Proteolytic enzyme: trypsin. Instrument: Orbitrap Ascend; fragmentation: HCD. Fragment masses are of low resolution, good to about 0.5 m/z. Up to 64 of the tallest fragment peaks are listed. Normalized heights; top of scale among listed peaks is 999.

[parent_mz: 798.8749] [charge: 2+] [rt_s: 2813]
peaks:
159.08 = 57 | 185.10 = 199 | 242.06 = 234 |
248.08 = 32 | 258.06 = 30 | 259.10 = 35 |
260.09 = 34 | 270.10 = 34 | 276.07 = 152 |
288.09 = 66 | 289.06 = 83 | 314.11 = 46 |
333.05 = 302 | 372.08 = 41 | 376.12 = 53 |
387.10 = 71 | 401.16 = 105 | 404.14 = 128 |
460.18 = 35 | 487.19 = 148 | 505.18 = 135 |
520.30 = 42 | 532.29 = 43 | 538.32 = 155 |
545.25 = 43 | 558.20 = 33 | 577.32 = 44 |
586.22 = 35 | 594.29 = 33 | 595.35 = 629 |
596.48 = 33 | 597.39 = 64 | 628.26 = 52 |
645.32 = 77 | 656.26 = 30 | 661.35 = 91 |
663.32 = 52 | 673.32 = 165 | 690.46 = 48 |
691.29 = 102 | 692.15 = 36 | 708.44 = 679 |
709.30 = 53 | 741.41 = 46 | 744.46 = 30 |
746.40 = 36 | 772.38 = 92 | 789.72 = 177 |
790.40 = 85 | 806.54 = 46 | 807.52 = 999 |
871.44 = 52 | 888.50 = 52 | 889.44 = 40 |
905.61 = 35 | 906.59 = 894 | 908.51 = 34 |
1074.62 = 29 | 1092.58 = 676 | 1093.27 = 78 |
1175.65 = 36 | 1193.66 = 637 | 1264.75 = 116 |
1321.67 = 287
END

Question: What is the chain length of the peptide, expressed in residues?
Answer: 14 residues in total.

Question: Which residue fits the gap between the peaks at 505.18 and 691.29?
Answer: The residue matching the gap of 186.11 is tryptophan (W), residue mass 186.08.

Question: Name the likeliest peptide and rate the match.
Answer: DC[Carbamidomethyl]GATWVVLGHSER[Label:13C(6)15N(4)]
Certainty: 99%

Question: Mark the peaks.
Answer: 807.52 (y7) | 906.59 (y8) | 708.44 (y6) | 1092.58 (y9) | 1193.66 (y10) | 595.35 (y5) | 333.05 (b3) | 1321.67 (y12) | 185.10 (y1) | 789.72 (p-H2O²⁺) | 673.32 (b6-H2O) | 538.32 (y4) | 276.07 (b2) | 487.19 (b5-H2O) | 505.18 (b5) | 404.14 (b4) | 1264.75 (y11) | 401.16 (y3) | 691.29 (b6) | 772.38 (b7-H2O) | 661.35 (y12²⁺) | 387.10 (b4-NH3) | 597.39 (y10²⁺) | 159.08 (W immonium) | 709.30 (y6 M+1) | 376.12 (a4) | 663.32 (a6) | 888.50 (y8-H2O) | 871.44 (b8-H2O) | 690.46 (y6-H2O) | 314.11 (y2) | 741.41 (y13²⁺) | 577.32 (y5-H2O) | 520.30 (y4-H2O) | 692.15 (b6 M+1) | 1175.65 (y10-H2O) | 259.10 (b2-NH3) | 596.48 (y5 M+1) | 248.08 (a2) | 258.06 (b2-H2O) | 1074.62 (y9-H2O)

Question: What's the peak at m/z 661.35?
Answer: m/z 661.35 is identified as y12²⁺, representing the last 12 residues (GATWVVLGHSER), charge 2+.

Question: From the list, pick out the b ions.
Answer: b2, b3, b4, b5 and b6.